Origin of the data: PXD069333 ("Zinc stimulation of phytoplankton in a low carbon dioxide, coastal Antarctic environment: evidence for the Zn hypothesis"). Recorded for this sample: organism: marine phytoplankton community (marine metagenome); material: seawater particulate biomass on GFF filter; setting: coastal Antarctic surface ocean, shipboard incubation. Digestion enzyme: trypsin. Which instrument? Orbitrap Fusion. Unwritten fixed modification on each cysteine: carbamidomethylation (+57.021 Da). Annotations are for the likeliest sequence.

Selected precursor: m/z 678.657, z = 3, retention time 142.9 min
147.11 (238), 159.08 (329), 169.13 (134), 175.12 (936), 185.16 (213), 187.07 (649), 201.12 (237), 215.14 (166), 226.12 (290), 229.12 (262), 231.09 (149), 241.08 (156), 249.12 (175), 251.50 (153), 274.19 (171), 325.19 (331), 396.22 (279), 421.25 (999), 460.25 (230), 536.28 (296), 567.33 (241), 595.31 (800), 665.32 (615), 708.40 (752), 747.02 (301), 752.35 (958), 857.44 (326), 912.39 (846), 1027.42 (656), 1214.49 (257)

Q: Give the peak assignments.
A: {"159.08": "internal DA-CO", "175.12": "y1", "187.07": "internal DA", "201.12": "internal LD-CO", "226.12": "internal PQ", "229.12": "internal LD", "274.19": "y2", "325.19": "internal PQV", "396.22": "b4", "421.25": "y3", "536.28": "y4", "567.33": "a7", "595.31": "b7", "665.32": "y5", "708.40": "b8", "752.35": "y6", "912.39": "y7", "1027.42": "y8"}

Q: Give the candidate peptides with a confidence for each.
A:
* APQVAGALLDADCSEDFVR, probability 99%

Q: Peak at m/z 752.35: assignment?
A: m/z 752.35 is y6: the last 6 residues (SEDFVR), charge 1+.

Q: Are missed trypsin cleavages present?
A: None were missed.

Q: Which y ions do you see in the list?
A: y1, y2, y3, y4, y5, y6, y7 and y8.

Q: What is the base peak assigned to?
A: At m/z 421.25 the ion is y3, which denotes the last 3 residues (FVR), charge 1+.